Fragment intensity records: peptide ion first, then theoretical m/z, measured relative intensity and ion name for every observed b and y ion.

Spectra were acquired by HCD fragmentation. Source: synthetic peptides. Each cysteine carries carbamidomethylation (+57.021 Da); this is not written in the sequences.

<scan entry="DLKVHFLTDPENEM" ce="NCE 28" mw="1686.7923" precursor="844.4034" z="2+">
<MZ>150.058 229.118 279.101 357.213 393.144 456.282 477.774 522.186 535.287 583.814 593.341 619.239 648.335 705.357 730.348 734.266 740.409 769.878 786.890 853.493 948.398 954.541 1069.568 1095.466 1166.620 1232.525 1295.663 1331.594 1409.706 1459.689 1538.749</MZ>
<relInt>5.1 4.1 7.6 5.0 19.9 13.6 1.9 1.8 10.0 2.7 27.7 93.8 20.0 32.2 4.9 12.9 24.6 64.6 4.8 29.8 5.6 23.4 100.0 5.7 2.4 7.7 26.8 3.8 10.2 1.7 1.0</relInt>
<ann>"y1" "b2" "y2" "b3" "y3" "b4" "b8²⁺" "y4" "b9²⁺" "b10²⁺" "b5" "y5" "b11²⁺" "b12²⁺" "y12²⁺" "y6" "b6" "b13²⁺" "y13²⁺" "b7" "y8" "b8" "b9" "y9" "b10" "y10" "b11" "y11" "b12" "y12" "b13"</ann>
</scan>

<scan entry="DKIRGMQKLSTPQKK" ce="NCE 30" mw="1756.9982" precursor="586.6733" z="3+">
<MZ>147.113 244.129 275.208 479.269 500.319 535.811 579.327 629.850 678.377 688.399 701.376 757.945 801.483 806.454 829.435</MZ>
<relInt>100.0 40.4 34.5 67.2 25.0 97.2 23.8 29.1 56.2 73.0 20.8 29.5 45.8 49.0 19.4</relInt>
<ann>"y1" "b2" "y2" "b8²⁺" "y4" "b9²⁺" "b10²⁺" "b11²⁺" "b12²⁺" "y6" "b6" "y13²⁺" "y7" "b14²⁺" "b7"</ann>
</scan>

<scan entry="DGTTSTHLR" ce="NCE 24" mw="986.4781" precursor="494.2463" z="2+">
<MZ>173.056 175.119 274.103 288.203 357.698 408.222 425.262 436.733 526.310 613.342 700.290 714.389 813.374</MZ>
<relInt>16.4 31.7 25.7 18.6 54.2 55.7 17.9 64.3 40.3 93.8 12.7 100.0 15.8</relInt>
<ann>"b2" "y1" "b3" "y2" "y6²⁺" "y7²⁺" "y3" "y8²⁺" "y4" "y5" "b7" "y6" "b8"</ann>
</scan>

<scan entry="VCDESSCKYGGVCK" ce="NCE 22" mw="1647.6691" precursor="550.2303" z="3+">
<MZ>136.075 147.113 260.106 307.143 342.163 375.133 406.210 406.212 463.233 486.225 504.176 520.255 529.742 565.218 573.258 637.779 671.774 683.318 695.292 751.789 775.308 811.413 838.271 971.444 1243.472</MZ>
<relInt>0.4 0.5 16.3 1.1 1.1 2.3 1.0 1.0 0.5 0.4 1.4 4.2 1.4 0.9 7.6 10.0 0.5 3.9 100.0 0.3 82.1 0.5 0.4 0.3 0.4</relInt>
<ann>"immonium Y" "y1" "b2" "y2" "y6²⁺" "b3" "y7²⁺" "y3" "y4" "y8²⁺" "b4" "y5" "y9²⁺" "b9²⁺" "y10²⁺" "y11²⁺" "b12²⁺" "y6" "y12²⁺" "b13²⁺" "y13²⁺" "y7" "b7" "y8" "b11"</ann>
</scan>

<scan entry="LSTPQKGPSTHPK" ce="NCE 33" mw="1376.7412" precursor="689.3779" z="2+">
<MZ>147.113 201.123 244.166 381.224 426.240 490.270 538.796 567.799 589.320 632.836 655.377 666.357 712.399 723.378 851.473 979.532 1134.590 1177.632</MZ>
<relInt>13.1 5.4 85.1 7.5 4.1 3.1 100.0 8.1 27.0 8.7 2.7 10.7 3.9 50.2 27.1 7.0 30.6 2.5</relInt>
<ann>"y1" "b2" "y2" "y3" "y8²⁺" "y9²⁺" "y10²⁺" "b11²⁺" "y11²⁺" "y12²⁺" "b6" "y6" "b7" "y7" "y8" "y9" "b11" "y11"</ann>
</scan>

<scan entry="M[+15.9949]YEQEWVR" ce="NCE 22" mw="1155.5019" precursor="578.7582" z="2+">
<MZ>175.119 274.187 311.106 359.188 423.709 440.149 460.267 505.241 568.207 589.309 697.250 717.368 846.410 883.329 982.398 1009.474</MZ>
<relInt>48.2 33.0 64.8 2.1 2.5 48.4 40.4 2.3 15.9 43.7 15.7 71.0 100.0 8.4 11.0 17.9</relInt>
<ann>"y1" "y2" "b2" "y5²⁺" "y6²⁺" "b3" "y3" "y7²⁺" "b4" "y4" "b5" "y5" "y6" "b6" "b7" "y7"</ann>
</scan>

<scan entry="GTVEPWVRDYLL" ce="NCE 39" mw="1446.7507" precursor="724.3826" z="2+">
<MZ>132.102 159.076 245.186 258.145 387.187 531.293 679.377 769.388 778.446 964.525 1040.516 1061.578 1190.620 1203.579 1289.689 1316.663</MZ>
<relInt>9.1 9.6 5.6 4.8 2.8 2.3 10.2 0.6 11.8 14.9 8.8 100.0 9.1 2.6 3.6 0.7</relInt>
<ann>"y1" "b2" "y2" "b3" "b4" "y8²⁺" "y5" "b7" "y6" "y7" "b9" "y8" "y9" "b10" "y10" "b11"</ann>
</scan>

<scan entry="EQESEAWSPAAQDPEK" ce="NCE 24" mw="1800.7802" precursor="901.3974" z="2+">
<MZ>147.113 258.108 373.208 387.151 474.183 488.235 564.770 603.226 616.294 674.263 758.368 855.421 860.342 942.453 947.374 1128.532 1199.569 1328.612 1415.644 1544.686</MZ>
<relInt>3.9 13.1 18.5 9.9 6.5 12.6 5.1 9.5 5.0 14.1 6.2 88.6 19.0 100.0 11.8 49.2 35.2 9.2 14.3 10.9</relInt>
<ann>"y1" "b2" "y3" "b3" "b4" "y4" "y10²⁺" "b5" "y5" "b6" "y7" "y8" "b7" "y9" "b8" "y10" "y11" "y12" "y13" "y14"</ann>
</scan>

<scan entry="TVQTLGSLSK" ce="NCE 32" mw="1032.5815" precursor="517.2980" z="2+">
<MZ>147.113 201.123 234.145 302.687 329.182 347.229 353.211 417.240 430.230 434.261 466.774 491.282 543.314 600.335 604.366 705.414 833.473 932.541</MZ>
<relInt>9.6 74.0 28.5 7.0 13.6 14.6 2.0 5.4 4.8 15.5 0.8 75.9 0.4 2.8 44.0 81.0 100.0 2.6</relInt>
<ann>"y1" "b2" "y2" "y6²⁺" "b3" "y3" "y7²⁺" "y8²⁺" "b4" "y4" "y9²⁺" "y5" "b5" "b6" "y6" "y7" "y8" "y9"</ann>
</scan>

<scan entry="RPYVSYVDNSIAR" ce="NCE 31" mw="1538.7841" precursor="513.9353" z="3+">
<MZ>175.119 246.156 254.161 302.166 359.240 383.698 387.709 417.224 433.232 446.272 516.293 560.315 591.283 603.325 675.342 766.388 774.410 865.457 937.474 980.484 1024.506 1094.526 1181.559</MZ>
<relInt>10.9 15.4 3.8 2.4 15.5 1.9 0.6 8.1 1.7 25.8 15.9 44.6 1.6 50.6 96.4 100.0 22.4 11.0 4.1 10.9 2.2 1.1 1.1</relInt>
<ann>"y1" "y2" "b2" "b5²⁺" "y3" "b6²⁺" "y7²⁺" "b3" "b7²⁺" "y4" "b4" "y5" "b10²⁺" "b5" "y6" "b6" "y7" "b7" "y8" "b8" "y9" "b9" "b10"</ann>
</scan>

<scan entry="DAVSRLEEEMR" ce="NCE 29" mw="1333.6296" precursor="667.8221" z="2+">
<MZ>175.119 187.071 286.140 306.159 435.202 564.245 610.309 771.400 806.371 900.442 1029.485 1160.525</MZ>
<relInt>24.5 5.5 5.1 62.0 11.7 4.9 100.0 5.4 15.1 15.3 58.9 4.4</relInt>
<ann>"y1" "b2" "b3" "y2" "y3" "y4" "y10²⁺" "b7" "y6" "b8" "b9" "b10"</ann>
</scan>

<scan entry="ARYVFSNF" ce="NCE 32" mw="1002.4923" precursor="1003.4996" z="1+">
<MZ>228.146 280.129 367.161 391.209 490.277 514.230 637.346 724.378 838.421</MZ>
<relInt>82.0 50.0 33.6 27.1 26.6 40.6 39.7 41.6 100.0</relInt>
<ann>"b2" "y2" "y3" "b3" "b4" "y4" "b5" "b6" "b7"</ann>
</scan>

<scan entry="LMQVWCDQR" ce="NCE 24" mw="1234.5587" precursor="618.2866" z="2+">
<MZ>175.119 245.132 303.178 373.190 382.661 418.204 432.195 472.259 496.224 561.745 578.235 658.338 764.314 818.369 863.383 933.396 991.441 1061.454 1122.482</MZ>
<relInt>3.8 20.8 18.9 56.9 10.8 9.4 0.4 21.4 32.0 14.3 35.8 6.3 100.0 1.7 62.0 2.2 54.8 0.4 4.0</relInt>
<ann>"y1" "b2" "y2" "b3" "y5²⁺" "y3" "y6²⁺" "b4" "y7²⁺" "y8²⁺" "y4" "b5" "y5" "b6" "y6" "b7" "y7" "b8" "y8"</ann>
</scan>

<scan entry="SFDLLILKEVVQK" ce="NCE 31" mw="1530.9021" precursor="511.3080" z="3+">
<MZ>147.113 235.108 275.171 350.135 374.240 422.269 463.219 473.308 478.811 535.353 576.303 591.895 602.351 649.408 722.942 730.446 843.530 956.614 1069.698</MZ>
<relInt>13.7 22.7 9.3 10.7 7.8 5.9 3.0 6.5 16.8 26.9 1.4 21.7 18.6 100.0 14.7 27.9 45.6 24.2 7.0</relInt>
<ann>"y1" "b2" "y2" "b3" "y3" "y7²⁺" "b4" "y4" "y8²⁺" "y9²⁺" "b5" "y10²⁺" "y5" "y11²⁺" "y12²⁺" "y6" "y7" "y8" "y9"</ann>
</scan>